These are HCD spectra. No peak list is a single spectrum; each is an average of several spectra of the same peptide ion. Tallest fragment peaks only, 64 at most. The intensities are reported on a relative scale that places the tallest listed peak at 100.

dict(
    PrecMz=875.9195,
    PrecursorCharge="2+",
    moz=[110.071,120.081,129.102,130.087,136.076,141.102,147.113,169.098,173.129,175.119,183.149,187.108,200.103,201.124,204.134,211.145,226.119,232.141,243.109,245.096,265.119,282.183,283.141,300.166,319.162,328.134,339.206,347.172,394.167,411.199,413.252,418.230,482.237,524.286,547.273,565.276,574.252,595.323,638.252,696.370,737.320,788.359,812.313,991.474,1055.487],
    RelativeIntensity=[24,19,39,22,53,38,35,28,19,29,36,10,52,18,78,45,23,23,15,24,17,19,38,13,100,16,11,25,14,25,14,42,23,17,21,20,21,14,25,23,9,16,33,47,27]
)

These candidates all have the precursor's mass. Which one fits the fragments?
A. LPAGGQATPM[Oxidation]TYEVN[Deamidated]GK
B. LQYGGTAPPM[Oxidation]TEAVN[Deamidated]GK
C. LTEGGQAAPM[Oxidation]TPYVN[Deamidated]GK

A fits best. Totals of matched b and y ions: 12 for A, 5 for B and 4 for C.

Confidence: 99%
Marked peaks: [(129.10, "y(1)-H2O+"), (130.09, "y(1)-NH3+"), (136.08, "imm(Y)"), (141.10, "internal-PA-CO"), (147.11, "y(1)+"), (169.10, "internal-PA"), (183.15, "a(2)+"), (187.11, "y(2)-NH3+"), (200.10, "internal-QA"), (204.13, "y(2)+"), (211.15, "b(2)+"), (226.12, "internal-PAG"), (243.11, "internal-GGQ"), (245.10, "internal-PM[Oxidation]"), (265.12, "internal-TY"), (282.18, "b(3)+"), (283.14, "internal-PAGG"), (319.16, "y(3)+"), (339.21, "b(4)+"), (394.17, "internal-TYE"), (411.20, "internal-PAGGQ"), (418.23, "y(4)+"), (482.24, "internal-PAGGQA"), (524.29, "b(6)+"), (547.27, "y(5)+"), (595.32, "b(7)+"), (638.25, "internal-PM[Oxidation]TYE"), (696.37, "b(8)+"), (737.32, "internal-PM[Oxidation]TYEV"), (991.47, "y(9)-CH4SO+"), (1055.49, "y(9)+")]